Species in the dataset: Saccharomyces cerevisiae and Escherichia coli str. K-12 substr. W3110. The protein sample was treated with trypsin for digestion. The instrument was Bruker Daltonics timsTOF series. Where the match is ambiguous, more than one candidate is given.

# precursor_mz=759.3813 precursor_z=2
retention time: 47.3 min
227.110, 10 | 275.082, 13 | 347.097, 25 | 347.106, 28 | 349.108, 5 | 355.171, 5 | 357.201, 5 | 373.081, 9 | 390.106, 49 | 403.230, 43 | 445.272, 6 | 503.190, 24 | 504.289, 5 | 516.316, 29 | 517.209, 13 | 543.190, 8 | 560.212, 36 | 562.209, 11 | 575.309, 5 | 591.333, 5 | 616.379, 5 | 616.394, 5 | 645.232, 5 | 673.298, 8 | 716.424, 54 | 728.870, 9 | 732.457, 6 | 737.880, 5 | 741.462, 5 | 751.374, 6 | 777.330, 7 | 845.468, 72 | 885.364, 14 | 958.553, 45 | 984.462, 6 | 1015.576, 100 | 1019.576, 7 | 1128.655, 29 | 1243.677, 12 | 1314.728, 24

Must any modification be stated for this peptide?
Yes. To report: carbamylation on the N-terminus and carbamidomethylation on C1.

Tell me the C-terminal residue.
It is arginine (R).

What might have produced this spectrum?
[+43.0058]-C[+57.0215]ADLGLETVIVER [0.90]

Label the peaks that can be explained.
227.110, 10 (?) | 275.082, 13 (b2) | 347.097, 25 (?) | 347.106, 28 (?) | 349.108, 5 (?) | 355.171, 5 (?) | 357.201, 5 (?) | 373.081, 9 (?) | 390.106, 49 (b3) | 403.230, 43 (y3) | 445.272, 6 (?) | 503.190, 24 (b4) | 504.289, 5 (?) | 516.316, 29 (y4) | 517.209, 13 (?) | 543.190, 8 (?) | 560.212, 36 (b5) | 562.209, 11 (?) | 575.309, 5 (?) | 591.333, 5 (?) | 616.379, 5 (?) | 616.394, 5 (?) | 645.232, 5 (?) | 673.298, 8 (b6) | 716.424, 54 (y6) | 728.870, 9 (?) | 732.457, 6 (?) | 737.880, 5 (?) | 741.462, 5 (?) | 751.374, 6 (?) | 777.330, 7 (?) | 845.468, 72 (y7) | 885.364, 14 (b8-H2O) | 958.553, 45 (y8) | 984.462, 6 (b9-H2O) | 1015.576, 100 (y9) | 1019.576, 7 (?) | 1128.655, 29 (y10) | 1243.677, 12 (y11) | 1314.728, 24 (y12)